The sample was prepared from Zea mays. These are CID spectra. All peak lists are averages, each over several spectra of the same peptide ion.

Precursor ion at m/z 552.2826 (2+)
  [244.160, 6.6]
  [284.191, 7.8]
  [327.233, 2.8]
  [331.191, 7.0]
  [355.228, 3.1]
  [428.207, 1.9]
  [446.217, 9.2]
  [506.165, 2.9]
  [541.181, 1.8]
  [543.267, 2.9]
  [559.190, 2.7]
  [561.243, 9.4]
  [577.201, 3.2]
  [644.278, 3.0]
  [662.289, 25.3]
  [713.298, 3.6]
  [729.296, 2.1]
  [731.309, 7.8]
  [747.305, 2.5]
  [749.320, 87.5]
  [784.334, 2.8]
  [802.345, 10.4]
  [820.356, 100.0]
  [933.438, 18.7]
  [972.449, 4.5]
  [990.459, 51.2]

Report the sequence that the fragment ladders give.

Charge 2+ and m/z 552.2826 put the neutral mass of the precursor at 1102.551 Da.

The y series is read from the C-terminus and starts from water plus a proton (19.018):
y2 244.160: +225.142 = perhaps K + P (order unknown)
y3 331.191: +87.031 = S
y4 446.217: +115.026 = D
y5 561.243: +115.026 = D
y6 662.289: +101.046 = T
y7 749.320: +87.031 = S
y8 820.356: +71.036 = A
y9 933.438: +113.082 = L/I
y10 990.459: +57.021 = G
From the final y ion to the whole peptide (MH+): 113.10 = L/I

b series from the N-terminal end, starting value H+ (1.007):
b? 284.191: +283.184 = an open gap
b? 355.228: +71.037 = A

Sequence with mass gaps: LGLASTDDS{225.142}. I and L are not distinguished.

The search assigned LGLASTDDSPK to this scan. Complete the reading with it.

225.142 Da is PK, whose residues add up to 225.148.
Calculated mass 1102.551 Da; observed 1102.551 Da.

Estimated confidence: very high, 99%
Ions assigned: 244.160 (y2) | 284.191 (b3) | 327.233 (a4) | 331.191 (y3) | 355.228 (b4) | 428.207 (y4-H2O) | 446.217 (y4) | 543.267 (precursor-H2O++) | 561.243 (y5) | 644.278 (y6-H2O) | 662.289 (y6) | 731.309 (y7-H2O) | 749.320 (y7) | 802.345 (y8-H2O) | 820.356 (y8) | 933.438 (y9) | 972.449 (y10-H2O) | 990.459 (y10)